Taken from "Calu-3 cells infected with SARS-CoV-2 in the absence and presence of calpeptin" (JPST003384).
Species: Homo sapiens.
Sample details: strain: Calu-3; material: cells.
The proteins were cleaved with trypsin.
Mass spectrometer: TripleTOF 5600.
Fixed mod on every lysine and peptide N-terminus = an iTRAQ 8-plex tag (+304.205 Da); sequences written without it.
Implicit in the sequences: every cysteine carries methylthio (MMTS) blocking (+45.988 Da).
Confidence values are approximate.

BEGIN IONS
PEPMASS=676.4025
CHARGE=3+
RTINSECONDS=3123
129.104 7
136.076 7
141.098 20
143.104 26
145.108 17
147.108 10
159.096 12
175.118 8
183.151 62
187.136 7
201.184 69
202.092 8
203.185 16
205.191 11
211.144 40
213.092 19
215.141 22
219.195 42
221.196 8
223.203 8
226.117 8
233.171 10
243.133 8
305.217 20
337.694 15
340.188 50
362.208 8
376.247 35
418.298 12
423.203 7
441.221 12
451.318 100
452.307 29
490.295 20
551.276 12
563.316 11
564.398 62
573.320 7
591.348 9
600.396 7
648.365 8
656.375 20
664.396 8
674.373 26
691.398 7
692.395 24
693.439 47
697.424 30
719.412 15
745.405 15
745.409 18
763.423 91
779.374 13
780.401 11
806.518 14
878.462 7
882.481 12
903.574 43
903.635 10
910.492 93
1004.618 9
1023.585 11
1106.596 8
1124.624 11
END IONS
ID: ANTTAFLTPLEIK (99%)
Elemental formula: C79[13C]14H155N21[15N]2O26 | Theoretical neutral mass: 2026.1924 Da | Bonds covered: 12 of 12 | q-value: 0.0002 | Protein match: CD2-associated protein (CD2AP, Q9Y5K6) | Protein positions: 558-570 | Neutral mass: 2026.186 Da | Order not shown by the fragments: none
Peak identities: 451.318 y1, 564.398 y2, 693.439 y3, 806.518 y4, 903.574 y5, 1004.618 y6, 376.247 b1, 490.295 b2, 591.348 b3, 692.395 b4, 763.423 b5, 910.492 b6, 1023.585 b7, 1124.624 b8, 573.320 b3-H2O, 674.373 b4-H2O, 745.409 b5-H2O, 1106.596 b8-H2O, 664.396 a4, 183.151 int. PL-CO, 211.144 int. PL, 215.141 int. LT, 243.133 int. LE, 340.188 int. PLE, 362.208 int. FLT